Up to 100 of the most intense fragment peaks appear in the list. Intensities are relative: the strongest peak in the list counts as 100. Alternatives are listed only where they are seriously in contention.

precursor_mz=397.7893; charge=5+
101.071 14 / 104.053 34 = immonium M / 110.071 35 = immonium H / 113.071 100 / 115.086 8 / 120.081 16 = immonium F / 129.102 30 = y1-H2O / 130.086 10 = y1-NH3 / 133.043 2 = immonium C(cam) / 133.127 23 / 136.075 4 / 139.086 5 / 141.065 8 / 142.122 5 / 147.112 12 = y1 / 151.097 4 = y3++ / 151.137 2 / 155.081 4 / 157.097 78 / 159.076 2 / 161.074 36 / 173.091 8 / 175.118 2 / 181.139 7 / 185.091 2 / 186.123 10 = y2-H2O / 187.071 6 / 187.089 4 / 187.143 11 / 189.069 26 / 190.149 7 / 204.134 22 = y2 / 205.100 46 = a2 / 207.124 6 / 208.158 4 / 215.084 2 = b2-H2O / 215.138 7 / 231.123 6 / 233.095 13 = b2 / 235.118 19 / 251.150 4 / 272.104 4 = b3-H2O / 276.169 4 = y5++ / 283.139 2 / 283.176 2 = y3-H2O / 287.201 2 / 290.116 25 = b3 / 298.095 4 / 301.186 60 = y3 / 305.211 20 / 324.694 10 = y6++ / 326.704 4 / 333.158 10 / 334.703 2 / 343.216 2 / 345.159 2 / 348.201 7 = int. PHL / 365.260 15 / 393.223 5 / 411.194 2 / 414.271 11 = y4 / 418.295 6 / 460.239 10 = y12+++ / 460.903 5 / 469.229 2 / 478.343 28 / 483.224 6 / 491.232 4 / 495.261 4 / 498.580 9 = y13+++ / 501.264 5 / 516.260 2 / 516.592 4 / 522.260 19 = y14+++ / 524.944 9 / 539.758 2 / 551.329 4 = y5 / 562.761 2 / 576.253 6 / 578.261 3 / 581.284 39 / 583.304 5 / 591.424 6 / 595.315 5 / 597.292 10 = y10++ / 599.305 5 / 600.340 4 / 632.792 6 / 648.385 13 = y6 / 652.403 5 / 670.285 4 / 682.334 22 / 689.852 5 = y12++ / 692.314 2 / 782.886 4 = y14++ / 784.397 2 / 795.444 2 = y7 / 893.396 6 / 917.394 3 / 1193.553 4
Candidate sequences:
  TMGMADGKHC(cam)TFPHLPGK (confidence 99%)
Modifications: carbamidomethylation on C10
Chemical formula: C85H133N25O24S3
Matched intensity: 39%
Measured neutral mass: 1983.910 Da

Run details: The origin of the sample is Homo sapiens. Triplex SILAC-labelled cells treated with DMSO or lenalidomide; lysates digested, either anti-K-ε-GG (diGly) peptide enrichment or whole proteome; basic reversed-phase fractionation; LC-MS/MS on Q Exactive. The sample: extract: whole proteome; method: triplex SILAC (light/medium/heavy), basic reversed-phase fractionation, Q Exactive; silac mix: light lenalidomide 1 uM, medium lenalidomide 10 uM, heavy DMSO; fraction: 10. Peptides were generated by digestion with trypsin. Fragmentation method: HCD.